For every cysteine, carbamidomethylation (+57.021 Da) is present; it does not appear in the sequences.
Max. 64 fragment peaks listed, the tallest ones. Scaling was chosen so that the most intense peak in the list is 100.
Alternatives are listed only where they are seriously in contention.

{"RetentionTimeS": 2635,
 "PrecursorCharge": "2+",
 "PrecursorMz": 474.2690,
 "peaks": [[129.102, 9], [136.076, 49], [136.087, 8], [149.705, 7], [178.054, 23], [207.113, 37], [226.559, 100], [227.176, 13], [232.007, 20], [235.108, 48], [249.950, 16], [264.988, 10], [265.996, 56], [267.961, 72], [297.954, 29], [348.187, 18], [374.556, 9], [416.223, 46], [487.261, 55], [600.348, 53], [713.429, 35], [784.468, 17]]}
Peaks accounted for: y4 (416.223), y5 (487.261), y6 (600.348), y7 (713.429), y8 (784.468), b2 (235.108), b3 (348.187), a2 (207.113), internal LL (227.176), immonium Y (136.076)
First choice: YALLAPSGR
Est. probability: 99%
Other contenders: nothing close
Mods: none; Chemical formula: C43H70N12O12; Calculated mass: 946.5236 Da; Intensity explained: 51%; Cleavages seen: 5 of 8; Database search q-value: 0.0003; Protein: Nitroreductase (Ferpe_0638, H9UB74); Residues: 32-40; Taxon: Fervidobacterium pennivorans; Measured neutral mass: 946.523 Da; Order not shown by the fragments: P6-R9

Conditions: Sampled organism(s): Fervidobacterium pennivorans DSM 9078. The proteins had been digested by trypsin. MS instrument: Orbitrap Exploris 480.